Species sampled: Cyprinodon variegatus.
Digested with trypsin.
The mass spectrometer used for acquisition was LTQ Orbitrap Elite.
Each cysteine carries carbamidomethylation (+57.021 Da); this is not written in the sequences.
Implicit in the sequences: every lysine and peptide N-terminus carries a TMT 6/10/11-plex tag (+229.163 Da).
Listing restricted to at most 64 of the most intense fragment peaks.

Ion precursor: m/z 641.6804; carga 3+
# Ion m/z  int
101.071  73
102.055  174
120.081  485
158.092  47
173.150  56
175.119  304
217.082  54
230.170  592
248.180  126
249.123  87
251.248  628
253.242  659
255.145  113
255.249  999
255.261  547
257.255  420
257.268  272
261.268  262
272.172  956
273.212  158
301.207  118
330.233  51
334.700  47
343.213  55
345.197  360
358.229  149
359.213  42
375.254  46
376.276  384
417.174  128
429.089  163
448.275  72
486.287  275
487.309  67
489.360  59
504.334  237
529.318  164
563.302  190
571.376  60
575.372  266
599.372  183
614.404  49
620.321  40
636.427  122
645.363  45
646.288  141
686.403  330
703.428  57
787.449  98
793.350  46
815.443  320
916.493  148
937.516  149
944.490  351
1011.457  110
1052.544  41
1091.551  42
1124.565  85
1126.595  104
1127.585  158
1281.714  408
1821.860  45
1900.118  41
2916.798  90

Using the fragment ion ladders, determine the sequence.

The precursor at m/z 641.6804 with charge 3+ has a neutral mass of 1922.019 Da.

Stepping through the y ions from the C-terminus, beginning from water plus a proton (19.018):
y1 376.276: +357.258 = K(+229.16)
y2 504.334: +128.058 = Q
y3 575.372: +71.038 = A
y4 703.428: +128.056 = Q
Difference between MH+ and the last y ion: 1219.60 = residues not identified by this step

b ladder (N-terminus first), start = proton (1.007):
b1 358.229: +357.222 = Q with the terminal +229.16
b2 486.287: +128.058 = Q
b3 599.372: +113.085 = L/I
b4 686.403: +87.031 = S
b5 815.443: +129.040 = E
b6 944.490: +129.047 = E
b7 1091.551: +147.061 = F

Joining the ladders at b 1091.551 and y 703.428: 129.05 = E

QQLSEEFEQAQK matches; calculated mass 1922.015 Da. The ladders do not distinguish L from I.

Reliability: 99%
Fragment annotation: [(376.276, "y1"), (504.334, "y2"), (575.372, "y3"), (703.428, "y4"), (358.229, "b1"), (486.287, "b2"), (599.372, "b3"), (686.403, "b4"), (815.443, "b5"), (944.490, "b6"), (1091.551, "b7"), (487.309, "y2-NH3"), (330.233, "a1"), (571.376, "a3"), (787.449, "a5"), (916.493, "a6"), (101.071, "immonium Q"), (102.055, "immonium E"), (120.081, "immonium F"), (230.170, "cleaved tag")]